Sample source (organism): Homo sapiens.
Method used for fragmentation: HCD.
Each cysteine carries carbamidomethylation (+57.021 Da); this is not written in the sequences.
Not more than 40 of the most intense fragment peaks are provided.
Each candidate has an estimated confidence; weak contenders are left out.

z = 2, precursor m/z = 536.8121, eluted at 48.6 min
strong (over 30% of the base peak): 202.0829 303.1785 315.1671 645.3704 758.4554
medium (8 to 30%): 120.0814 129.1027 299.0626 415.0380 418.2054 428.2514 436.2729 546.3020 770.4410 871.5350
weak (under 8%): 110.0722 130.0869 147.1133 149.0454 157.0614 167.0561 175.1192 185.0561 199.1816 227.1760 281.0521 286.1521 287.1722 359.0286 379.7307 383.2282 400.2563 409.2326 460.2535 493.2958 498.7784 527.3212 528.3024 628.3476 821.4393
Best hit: SNLIVKDQR
Assignment confidence: 0.99
Chemical formula: C45H81N15O15
Calculated mass: 1071.6037 Da
Precursor error: +5.6 ppm
Matched intensity: 82%
Bonds covered: 8 of 8
Protein match: Myosin light chain kinase 2, skeletal/cardiac muscle (MYLK2, Q9H1R3)
Residues: 518-526
Taxon: Homo sapiens
Neutral mass: 1071.610 Da
Order not fixed by the main ion series: none
What each peak is:
175.1192	y1
185.0561	b2-NH3
199.1816	internal-LI-CO
202.0829	b2
227.1760	internal-LI
286.1521	y2-NH3
287.1722	a3
303.1785	y2
315.1671	b3
379.7307	y6++
400.2563	a4
418.2054	y3
428.2514	b4
436.2729	y7++
493.2958	y8++
527.3212	b5
528.3024	parent-NH3++
546.3020	y4
628.3476	y5-NH3
645.3704	y5
758.4554	y6
770.4410	b7
871.5350	y7